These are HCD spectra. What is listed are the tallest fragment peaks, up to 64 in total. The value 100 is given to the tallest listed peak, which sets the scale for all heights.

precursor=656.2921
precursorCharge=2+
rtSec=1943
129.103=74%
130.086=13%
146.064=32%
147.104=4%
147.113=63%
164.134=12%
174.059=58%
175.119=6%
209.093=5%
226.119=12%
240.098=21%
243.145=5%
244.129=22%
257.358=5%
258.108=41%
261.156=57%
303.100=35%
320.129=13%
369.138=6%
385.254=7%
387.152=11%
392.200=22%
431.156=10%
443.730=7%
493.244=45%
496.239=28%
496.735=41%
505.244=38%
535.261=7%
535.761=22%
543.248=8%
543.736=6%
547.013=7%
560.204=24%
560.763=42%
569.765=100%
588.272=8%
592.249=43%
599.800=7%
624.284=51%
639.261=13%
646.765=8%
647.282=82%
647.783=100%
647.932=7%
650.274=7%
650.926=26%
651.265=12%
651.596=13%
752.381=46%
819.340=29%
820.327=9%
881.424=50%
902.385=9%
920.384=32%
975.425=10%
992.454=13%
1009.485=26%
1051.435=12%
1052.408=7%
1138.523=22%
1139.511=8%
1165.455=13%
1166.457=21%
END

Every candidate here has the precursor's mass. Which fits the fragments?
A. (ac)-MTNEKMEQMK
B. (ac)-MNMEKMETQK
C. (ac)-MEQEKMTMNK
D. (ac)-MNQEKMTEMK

C fits best. The counts of b and y ions that match are 6 for A, 5 for B, 19 for C and 5 for D.

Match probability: 0.99
Peak annotations:
129.103  y1-H2O
130.086  y1-NH3
146.064  a1
147.113  y1
174.059  b1
240.098  int(EQ-H2O)
243.145  y2-H2O
244.129  y2-NH3
258.108  int(EQ)
261.156  y2
303.100  b2
387.152  int(EQE)
392.200  y3
431.156  b3
493.244  y4
496.239  y8-H2O++
496.735  y8-NH3++
505.244  y8++
560.204  b4
560.763  y9-H2O++
569.765  y9++
624.284  y5
647.282  precursor-H2O++
647.783  precursor-NH3++
752.381  y6
819.340  b6
881.424  y7
902.385  b7-H2O
920.384  b7
992.454  y8-NH3
1009.485  y8
1051.435  b8
1138.523  y9
1165.455  b9